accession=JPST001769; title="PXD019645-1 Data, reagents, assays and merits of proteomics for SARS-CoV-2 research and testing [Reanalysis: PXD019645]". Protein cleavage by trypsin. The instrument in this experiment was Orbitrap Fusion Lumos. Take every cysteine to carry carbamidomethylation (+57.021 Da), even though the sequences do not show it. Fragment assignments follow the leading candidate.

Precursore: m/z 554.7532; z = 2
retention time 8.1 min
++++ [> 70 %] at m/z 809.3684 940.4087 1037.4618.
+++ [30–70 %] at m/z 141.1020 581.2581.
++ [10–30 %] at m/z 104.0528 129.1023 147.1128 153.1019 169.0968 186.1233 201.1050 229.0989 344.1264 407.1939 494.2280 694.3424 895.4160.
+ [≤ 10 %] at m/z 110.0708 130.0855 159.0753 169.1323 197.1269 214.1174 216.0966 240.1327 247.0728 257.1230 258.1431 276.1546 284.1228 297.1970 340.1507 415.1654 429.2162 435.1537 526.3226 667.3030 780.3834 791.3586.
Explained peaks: 147.1128 y1 | 276.1546 y2 | 407.1939 y3 | 494.2280 y4 | 581.2581 y5 | 694.3424 y6 | 809.3684 y7 | 940.4087 y8 | 1037.4618 y9 | 169.0968 b2 | 415.1654 b4 | 129.1023 y1-H2O | 130.0855 y1-NH3 | 258.1431 y2-H2O | 791.3586 y7-H2O | 141.1020 a2 | 201.1050 internal PM-CO | 229.0989 internal PM | 247.0728 internal MD | 344.1264 internal PMD | 435.1537 internal SSME | 104.0528 M immonium
Peptide matches:
1) APMDISSMEK [99%]
Error: -2.0 ppm | Intensity explained: 82% | Bond coverage: 9 of 9 | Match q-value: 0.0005 | Order not shown by the fragments: none